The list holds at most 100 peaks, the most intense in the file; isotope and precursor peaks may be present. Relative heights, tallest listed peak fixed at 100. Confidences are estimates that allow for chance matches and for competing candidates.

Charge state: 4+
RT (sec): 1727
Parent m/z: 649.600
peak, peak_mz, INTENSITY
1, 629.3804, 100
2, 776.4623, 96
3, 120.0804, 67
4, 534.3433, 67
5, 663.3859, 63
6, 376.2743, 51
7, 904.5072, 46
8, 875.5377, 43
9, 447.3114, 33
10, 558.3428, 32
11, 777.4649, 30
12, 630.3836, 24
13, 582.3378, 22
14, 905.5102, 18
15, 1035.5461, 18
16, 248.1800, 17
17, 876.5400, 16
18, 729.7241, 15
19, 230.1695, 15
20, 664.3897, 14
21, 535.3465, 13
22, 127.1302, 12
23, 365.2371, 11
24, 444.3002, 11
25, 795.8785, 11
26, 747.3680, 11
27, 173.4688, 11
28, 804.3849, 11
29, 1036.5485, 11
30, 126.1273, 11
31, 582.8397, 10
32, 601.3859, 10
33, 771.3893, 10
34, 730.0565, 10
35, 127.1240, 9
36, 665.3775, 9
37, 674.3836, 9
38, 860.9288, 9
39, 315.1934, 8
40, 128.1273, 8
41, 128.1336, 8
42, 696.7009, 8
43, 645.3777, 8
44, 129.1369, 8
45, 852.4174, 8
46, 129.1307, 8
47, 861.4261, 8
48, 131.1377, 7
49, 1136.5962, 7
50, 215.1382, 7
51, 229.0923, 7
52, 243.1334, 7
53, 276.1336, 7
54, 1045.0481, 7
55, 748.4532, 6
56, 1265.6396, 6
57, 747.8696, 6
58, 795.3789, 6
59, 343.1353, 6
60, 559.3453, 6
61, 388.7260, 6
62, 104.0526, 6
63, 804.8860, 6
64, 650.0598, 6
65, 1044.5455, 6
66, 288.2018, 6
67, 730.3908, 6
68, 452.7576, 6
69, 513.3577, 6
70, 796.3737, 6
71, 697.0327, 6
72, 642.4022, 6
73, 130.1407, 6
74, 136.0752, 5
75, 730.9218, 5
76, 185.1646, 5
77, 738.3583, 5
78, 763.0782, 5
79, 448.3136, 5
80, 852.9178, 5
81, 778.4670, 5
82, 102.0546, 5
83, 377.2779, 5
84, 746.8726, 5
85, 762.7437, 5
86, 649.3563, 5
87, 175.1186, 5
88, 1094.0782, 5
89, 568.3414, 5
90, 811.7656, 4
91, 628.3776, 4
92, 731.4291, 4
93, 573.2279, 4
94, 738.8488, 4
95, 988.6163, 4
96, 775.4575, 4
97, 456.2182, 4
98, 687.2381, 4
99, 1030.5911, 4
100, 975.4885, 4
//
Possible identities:
1) (tmt)-TLNAFQMTENNNIVIESAK(tmt)	0.99
Molecular formula: C107[13C]8H189N27[15N]2O36S
Observed mass: 2594.371 Da
Ion assignments:
629.3804	b4
120.0804	immonium F
534.3433	y3
663.3859	y4
376.2743	y1
904.5072	b6
875.5377	y6
447.3114	y2
558.3428	b3
630.3836	b4 13C
905.5102	b6 13C
1035.5461	b7
876.5400	y6 13C
230.1695	cleaved tag
664.3897	y4 13C
535.3465	y3 13C
127.1302	tag reporter
444.3002	b2
1036.5485	b7 13C
126.1273	tag reporter
601.3859	a4
127.1240	tag reporter
128.1273	tag reporter
128.1336	tag reporter
645.3777	y4-H2O
129.1369	tag reporter
129.1307	tag reporter
131.1377	tag reporter
1136.5962	b8
215.1382	internal IE-CO
229.0923	internal NN
243.1334	internal IE
276.1336	internal FQ
1265.6396	b9
343.1353	internal NNN
559.3453	b3 13C
104.0526	immonium M
130.1407	tag reporter
448.3136	y2 13C
102.0546	immonium E
377.2779	y1 13C
988.6163	y7
456.2182	internal NNNI
975.4885	y15-NH3^2+

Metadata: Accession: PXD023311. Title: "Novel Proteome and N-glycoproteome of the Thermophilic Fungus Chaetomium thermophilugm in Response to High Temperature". The sample was prepared from Thermochaetoides thermophila. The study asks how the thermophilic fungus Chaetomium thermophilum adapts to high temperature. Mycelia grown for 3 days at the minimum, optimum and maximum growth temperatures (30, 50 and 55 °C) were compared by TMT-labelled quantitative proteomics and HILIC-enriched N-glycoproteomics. Sample details: strain: CGMCC 3.17990; material: mycelium; medium: CCM medium; time: 3 days growth; temperature: 30, 50 and 55 °C mixed in one TMT set; fraction: 7. For digestion, trypsin was used. Instrument and fragmentation method: Q Exactive Plus, HCD.